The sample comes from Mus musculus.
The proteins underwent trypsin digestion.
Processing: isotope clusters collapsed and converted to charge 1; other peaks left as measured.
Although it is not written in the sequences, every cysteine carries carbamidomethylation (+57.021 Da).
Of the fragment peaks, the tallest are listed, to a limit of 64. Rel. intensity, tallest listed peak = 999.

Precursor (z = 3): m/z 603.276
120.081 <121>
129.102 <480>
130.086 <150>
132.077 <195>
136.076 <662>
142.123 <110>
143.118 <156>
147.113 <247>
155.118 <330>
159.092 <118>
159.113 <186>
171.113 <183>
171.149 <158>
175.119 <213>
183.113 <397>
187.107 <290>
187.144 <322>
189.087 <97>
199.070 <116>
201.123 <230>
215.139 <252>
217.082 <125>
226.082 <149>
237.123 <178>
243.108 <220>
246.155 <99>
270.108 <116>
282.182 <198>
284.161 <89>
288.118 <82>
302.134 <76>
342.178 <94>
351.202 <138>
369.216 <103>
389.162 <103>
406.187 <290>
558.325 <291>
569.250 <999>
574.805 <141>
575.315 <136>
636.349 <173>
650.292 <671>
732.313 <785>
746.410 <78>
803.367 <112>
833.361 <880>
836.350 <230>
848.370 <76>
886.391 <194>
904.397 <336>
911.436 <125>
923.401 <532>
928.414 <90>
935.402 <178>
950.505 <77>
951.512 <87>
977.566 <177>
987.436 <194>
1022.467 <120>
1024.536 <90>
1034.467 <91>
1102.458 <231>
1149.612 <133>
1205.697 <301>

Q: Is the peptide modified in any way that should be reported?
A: No, none.

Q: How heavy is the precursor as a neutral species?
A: 1806.806 Da, the result of (m/z minus 1.00728) times 3.

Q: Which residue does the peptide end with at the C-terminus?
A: R, that is, arginine.

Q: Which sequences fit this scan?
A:
* ITSVDTADTATYYCAR	99%

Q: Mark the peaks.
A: immonium Y = 136.076, y1 = 175.119, a2 = 187.144, b2 = 215.139, y2 = 246.155, int DTA-H2O = 270.108, b3-H2O = 284.161, int DTA = 288.118, int SVD = 302.134, y3-NH3 = 389.162, y3 = 406.187, y4 = 569.250, y5 = 732.313, y6 = 833.361, y7-H2O = 886.391, y7 = 904.397, y8-H2O = 987.436, y9-H2O = 1102.458

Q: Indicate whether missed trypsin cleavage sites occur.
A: Missed sites: 0.